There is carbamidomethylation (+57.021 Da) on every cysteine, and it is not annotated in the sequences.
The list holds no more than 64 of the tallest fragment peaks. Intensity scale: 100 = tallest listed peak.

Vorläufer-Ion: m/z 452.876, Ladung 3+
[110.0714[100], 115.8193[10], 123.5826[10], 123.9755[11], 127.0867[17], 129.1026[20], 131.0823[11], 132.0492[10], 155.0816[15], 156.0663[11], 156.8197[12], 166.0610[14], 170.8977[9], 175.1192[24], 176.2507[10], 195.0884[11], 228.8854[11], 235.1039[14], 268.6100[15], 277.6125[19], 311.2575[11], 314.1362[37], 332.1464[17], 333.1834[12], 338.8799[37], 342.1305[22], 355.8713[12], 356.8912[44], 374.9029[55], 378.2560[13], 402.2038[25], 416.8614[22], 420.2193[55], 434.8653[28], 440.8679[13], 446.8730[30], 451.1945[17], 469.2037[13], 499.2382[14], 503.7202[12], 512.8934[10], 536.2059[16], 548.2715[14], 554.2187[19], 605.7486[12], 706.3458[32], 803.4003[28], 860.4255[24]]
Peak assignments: 175.12: y1 | 333.18: y3 | 420.22: y4 | 548.27: y5 | 706.35: y7 | 803.40: y8 | 402.20: y8^2+ | 860.43: y9 | 499.24: y10^2+ | 166.06: b1 | 554.22: b5 | 277.61: b5^2+ | 469.20: b9^2+ | 342.13: b3-H2O | 536.21: b5-H2O | 268.61: b5-H2O^2+ | 503.72: b10-H2O^2+ | 195.09: a2 | 332.15: a3 | 446.87: precursor-H2O^3+ | 127.09: internal GP-CO | 155.08: internal GP | 110.07: imm(H)
Interpretation: [+27.9949]-HGHHGPGTQSASR (long shot)

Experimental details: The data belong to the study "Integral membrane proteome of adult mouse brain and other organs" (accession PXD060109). This sample is of Mus musculus origin. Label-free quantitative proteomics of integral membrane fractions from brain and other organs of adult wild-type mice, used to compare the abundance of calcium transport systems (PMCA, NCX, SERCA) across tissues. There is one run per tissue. Experimental condition: genotype: wild type; material: spleen; extract: integral membrane fraction (carbonate-extracted); time: adult. Proteolytic enzyme: trypsin.